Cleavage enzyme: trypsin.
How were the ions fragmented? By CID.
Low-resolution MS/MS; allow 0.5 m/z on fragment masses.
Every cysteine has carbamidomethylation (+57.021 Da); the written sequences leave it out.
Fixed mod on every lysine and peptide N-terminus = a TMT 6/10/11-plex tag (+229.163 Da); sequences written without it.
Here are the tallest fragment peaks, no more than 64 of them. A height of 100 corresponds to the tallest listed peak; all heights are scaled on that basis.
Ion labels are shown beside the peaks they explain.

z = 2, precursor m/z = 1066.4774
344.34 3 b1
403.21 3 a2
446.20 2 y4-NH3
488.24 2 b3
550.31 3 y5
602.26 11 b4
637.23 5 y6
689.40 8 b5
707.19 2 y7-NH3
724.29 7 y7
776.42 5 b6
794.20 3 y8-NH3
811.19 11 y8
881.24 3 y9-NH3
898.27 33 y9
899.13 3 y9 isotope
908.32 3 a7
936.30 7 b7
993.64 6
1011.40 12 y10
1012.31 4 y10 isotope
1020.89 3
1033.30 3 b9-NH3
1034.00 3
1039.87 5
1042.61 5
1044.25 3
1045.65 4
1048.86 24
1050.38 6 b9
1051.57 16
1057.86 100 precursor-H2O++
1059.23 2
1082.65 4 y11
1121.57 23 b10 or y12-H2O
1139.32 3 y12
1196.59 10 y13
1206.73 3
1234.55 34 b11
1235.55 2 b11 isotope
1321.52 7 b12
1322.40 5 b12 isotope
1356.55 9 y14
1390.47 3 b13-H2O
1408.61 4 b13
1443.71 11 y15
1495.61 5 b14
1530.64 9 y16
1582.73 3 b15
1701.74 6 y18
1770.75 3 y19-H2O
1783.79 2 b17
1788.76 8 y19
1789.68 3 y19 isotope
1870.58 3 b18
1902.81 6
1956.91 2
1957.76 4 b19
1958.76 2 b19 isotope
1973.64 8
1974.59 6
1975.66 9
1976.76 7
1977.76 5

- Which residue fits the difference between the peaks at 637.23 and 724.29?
  The step is 87.06; serine (S) has residue mass 87.03 and matches it.

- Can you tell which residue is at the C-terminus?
  The residue is arginine (R).

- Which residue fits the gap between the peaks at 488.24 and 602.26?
  Taking the difference yields 114.02, in agreement with asparagine (N), residue mass 114.04.

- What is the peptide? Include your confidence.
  {"NSGNSSCGGAISSSSSNSSR": 0.99}

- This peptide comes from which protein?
  Oxysterol-binding protein-related protein 11 (Osbpl11, Q8CI95), residues 31 to 50.

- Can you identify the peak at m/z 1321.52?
  m/z: 1321.52 | Ion: b12 | Description: the first 12 residues (NSGNSSCGGAIS), charge 1+

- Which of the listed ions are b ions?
  b1, b3, b4, b5, b6, b7, b9, b11, b12, b13, b14, b15, b17, b18 and b19.